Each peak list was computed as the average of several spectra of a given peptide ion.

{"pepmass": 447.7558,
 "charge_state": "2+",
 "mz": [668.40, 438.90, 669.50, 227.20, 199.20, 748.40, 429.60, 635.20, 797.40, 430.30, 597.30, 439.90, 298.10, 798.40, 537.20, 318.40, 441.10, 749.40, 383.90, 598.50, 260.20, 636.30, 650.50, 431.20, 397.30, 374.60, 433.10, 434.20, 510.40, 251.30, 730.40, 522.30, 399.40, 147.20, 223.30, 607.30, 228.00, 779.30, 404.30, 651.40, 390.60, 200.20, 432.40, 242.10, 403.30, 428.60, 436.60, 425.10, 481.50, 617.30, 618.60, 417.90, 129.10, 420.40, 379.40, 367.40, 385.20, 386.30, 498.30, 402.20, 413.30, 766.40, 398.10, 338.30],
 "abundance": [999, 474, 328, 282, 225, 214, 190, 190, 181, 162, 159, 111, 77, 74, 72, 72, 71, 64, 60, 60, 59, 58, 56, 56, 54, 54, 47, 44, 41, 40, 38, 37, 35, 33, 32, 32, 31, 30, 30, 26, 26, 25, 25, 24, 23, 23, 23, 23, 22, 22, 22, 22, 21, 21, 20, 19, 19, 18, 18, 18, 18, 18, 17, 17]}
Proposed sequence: PEASIHIK
Confidence in the match: 99%
Modifications: none; Theoretical neutral mass: 893.4971 Da; Intensity explained: 68%; Protein match: UDP-glucuronosyltransferase 1A1 (Ugt1a1, Q64550); Protein's organism: Rattus norvegicus; Stretches of unproven order: none
Peaks accounted for: 147.20 [y1 +K]; 260.20 [y2 +I]; 397.30 [y3 +H]; 510.40 [y4 +I]; 597.30 [y5 +S]; 668.40 [y6 +A]; 797.40 [y7 +E]; 227.20 [b2 +PE]; 298.10 [b3 +A]; 385.20 [b4 +S]; 498.30 [b5 +I]; 635.20 [b6 +H]; 748.40 [b7 +I]; 129.10 [y1-H2O]; 617.30 [b6-H2O]; 730.40 [b7-H2O]; 199.20 [a2]; 607.30 [a6]; 438.90 [precursor-H2O²⁺]; 398.10 [y3 iso1]; 636.30 [b6 iso1]; 669.50 [y6 iso1]; 749.40 [b7 iso1]; 798.40 [y7 iso1]

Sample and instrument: Sample from Rattus norvegicus. The fragments were produced by CID. MS2 resolution: low (0.5 m/z tolerance).